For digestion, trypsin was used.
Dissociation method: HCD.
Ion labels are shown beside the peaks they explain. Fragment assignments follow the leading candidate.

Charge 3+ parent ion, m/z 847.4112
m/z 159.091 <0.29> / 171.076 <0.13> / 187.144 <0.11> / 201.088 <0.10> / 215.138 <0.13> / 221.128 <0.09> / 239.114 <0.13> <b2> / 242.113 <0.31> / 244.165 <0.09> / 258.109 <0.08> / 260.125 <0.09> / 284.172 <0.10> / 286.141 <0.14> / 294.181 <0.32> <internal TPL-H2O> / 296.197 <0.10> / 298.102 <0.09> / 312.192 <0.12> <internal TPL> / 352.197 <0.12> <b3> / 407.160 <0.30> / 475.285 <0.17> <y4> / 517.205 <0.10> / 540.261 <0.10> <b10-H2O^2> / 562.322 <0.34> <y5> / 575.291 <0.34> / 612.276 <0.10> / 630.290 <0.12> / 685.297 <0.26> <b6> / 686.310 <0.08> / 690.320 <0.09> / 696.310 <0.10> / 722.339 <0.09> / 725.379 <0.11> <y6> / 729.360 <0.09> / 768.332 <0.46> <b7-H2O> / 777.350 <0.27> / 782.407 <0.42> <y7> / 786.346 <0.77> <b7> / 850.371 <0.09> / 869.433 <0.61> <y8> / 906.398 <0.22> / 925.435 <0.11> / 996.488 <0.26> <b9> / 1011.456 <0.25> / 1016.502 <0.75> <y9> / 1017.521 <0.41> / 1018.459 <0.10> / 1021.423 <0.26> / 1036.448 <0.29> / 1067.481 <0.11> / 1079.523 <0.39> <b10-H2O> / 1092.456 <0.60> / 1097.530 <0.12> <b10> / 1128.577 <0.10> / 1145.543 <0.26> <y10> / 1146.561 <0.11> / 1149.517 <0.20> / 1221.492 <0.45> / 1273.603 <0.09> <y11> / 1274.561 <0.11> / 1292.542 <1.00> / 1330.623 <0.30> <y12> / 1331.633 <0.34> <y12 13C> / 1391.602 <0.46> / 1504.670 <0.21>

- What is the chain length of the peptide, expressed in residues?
  Residues: 23.

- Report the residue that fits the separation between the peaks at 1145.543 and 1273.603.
  Taking the difference yields 128.060, in agreement with glutamine (Q), residue mass 128.059.

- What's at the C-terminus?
  Lysine, symbol K.

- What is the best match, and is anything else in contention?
  THLM[+15.9949]DATPLTLGQEFSGYSTQVK 0.90

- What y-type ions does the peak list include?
  y4, y5, y6, y7, y8, y9, y10, y11 and y12.

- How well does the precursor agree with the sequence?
  Against the calculated m/z of 847.4161, the error is -5.8 ppm.

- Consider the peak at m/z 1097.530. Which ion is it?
  The annotation at m/z 1097.530 is b10, which stands for the first 10 residues (THLMDATPLT), charge 1+.

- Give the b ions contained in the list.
  b2, b3, b6, b7, b9 and b10.